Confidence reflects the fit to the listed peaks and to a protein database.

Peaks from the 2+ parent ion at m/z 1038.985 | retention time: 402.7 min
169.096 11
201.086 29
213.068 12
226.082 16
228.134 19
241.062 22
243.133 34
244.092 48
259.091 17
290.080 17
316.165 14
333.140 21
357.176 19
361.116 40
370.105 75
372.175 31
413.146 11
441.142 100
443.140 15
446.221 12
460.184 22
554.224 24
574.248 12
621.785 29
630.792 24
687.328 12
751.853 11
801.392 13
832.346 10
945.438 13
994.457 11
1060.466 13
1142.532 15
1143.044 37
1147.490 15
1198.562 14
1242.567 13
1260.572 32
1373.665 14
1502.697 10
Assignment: C[Carbamidomethyl]EAVKDELDSILEELNEA (prob. 0.99)
Elemental formula: C86H141N21O36S; Explained intensity: 45%; Bonds covered: 13 of 17; Source protein: Tropomyosin (TRIADDRAFT_51860, B3RL32); Protein positions: 228-245; Neutral mass: 2075.955 Da
Assigned peaks: 361.116 (b3); 1260.572 (b11); 372.175 (LEE internal); 621.785 (b11-H2O++); 201.086 (y2-H2O); 630.792 (b11++); 460.184 (b4); 333.140 (y3); 357.176 (ELN internal); 290.080 (b2); 1147.490 (b10); 1373.665 (b12); 945.438 (b8); 1242.567 (b11-H2O); 1060.466 (b9); 446.221 (y4); 574.248 (b10++); 687.328 (b12++); 994.457 (b17++); 751.853 (b13++); 1502.697 (b13); 832.346 (b7)

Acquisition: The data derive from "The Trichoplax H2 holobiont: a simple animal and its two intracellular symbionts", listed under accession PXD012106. Organism: Trichoplax sp. H2. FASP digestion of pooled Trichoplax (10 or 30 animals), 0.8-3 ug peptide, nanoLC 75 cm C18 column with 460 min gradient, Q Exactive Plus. Experimental condition: material: whole animals. Digestion protease: trypsin. The method of fragmentation was HCD.